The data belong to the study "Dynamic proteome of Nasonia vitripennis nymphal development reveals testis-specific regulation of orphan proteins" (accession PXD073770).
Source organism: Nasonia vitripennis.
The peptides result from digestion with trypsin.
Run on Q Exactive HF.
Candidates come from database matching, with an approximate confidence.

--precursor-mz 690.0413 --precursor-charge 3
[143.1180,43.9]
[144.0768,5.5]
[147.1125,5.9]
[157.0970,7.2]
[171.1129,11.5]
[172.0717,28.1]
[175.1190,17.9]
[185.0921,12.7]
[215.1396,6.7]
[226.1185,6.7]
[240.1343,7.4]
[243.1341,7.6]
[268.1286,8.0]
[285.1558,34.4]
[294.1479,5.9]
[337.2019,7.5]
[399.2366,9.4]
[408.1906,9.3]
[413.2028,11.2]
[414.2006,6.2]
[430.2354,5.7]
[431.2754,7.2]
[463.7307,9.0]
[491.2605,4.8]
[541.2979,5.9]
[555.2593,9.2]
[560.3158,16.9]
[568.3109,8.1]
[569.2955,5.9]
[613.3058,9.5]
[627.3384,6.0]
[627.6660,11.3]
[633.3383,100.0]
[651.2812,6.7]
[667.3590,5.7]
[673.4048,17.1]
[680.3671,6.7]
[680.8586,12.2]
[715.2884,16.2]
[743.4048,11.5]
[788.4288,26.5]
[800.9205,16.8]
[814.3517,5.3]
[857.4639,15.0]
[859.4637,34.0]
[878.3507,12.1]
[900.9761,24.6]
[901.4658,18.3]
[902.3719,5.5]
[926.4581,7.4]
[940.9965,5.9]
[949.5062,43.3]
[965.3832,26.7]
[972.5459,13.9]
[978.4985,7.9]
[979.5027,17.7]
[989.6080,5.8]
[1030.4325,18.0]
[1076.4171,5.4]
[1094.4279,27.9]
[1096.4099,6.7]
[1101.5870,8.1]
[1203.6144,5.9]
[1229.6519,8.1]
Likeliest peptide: GIPSIDKQQELADIEQKR 99%
Modified residues: none; Error: +2.9 ppm; Bond coverage: 14 of 17; Measured neutral mass: 2067.102 Da; Order not shown by the fragments: G1-I2, K7-Q8, Q16-K17
Assignments: [(143.1180, "a(2)"), (171.1129, "b(2)"), (175.1190, "y(1)"), (337.2019, "y(5)^2+"), (413.2028, "internal PSID"), (430.2354, "y(7)^2+"), (431.2754, "y(3)"), (541.2979, "internal PSIDK"), (560.3158, "y(4)"), (633.3383, "y(16)^3+"), (673.4048, "y(5)"), (743.4048, "y(12)^2+"), (788.4288, "y(6)"), (800.9205, "y(13)^2+"), (857.4639, "y(14)^2+"), (859.4637, "y(7)"), (900.9761, "y(15)^2+"), (940.9965, "y(16)-NH3^2+"), (949.5062, "y(16)^2+"), (972.5459, "y(8)"), (1101.5870, "y(9)"), (1229.6519, "y(10)")]
Apparently also in the isolation window: NGLESYC[Carbamidomethyl]FNM[Oxidation]K, 2+, precursor 689.79. Ions: y(1) 147.1125, b(2) 172.0717, b(3) 285.1558, y(2) 294.1479, y(3) 408.1906, b(4) 414.2006, y(4) 555.2593, y(5) 715.2884, y(6) 878.3507, y(7) 965.3832, y(8) 1094.4279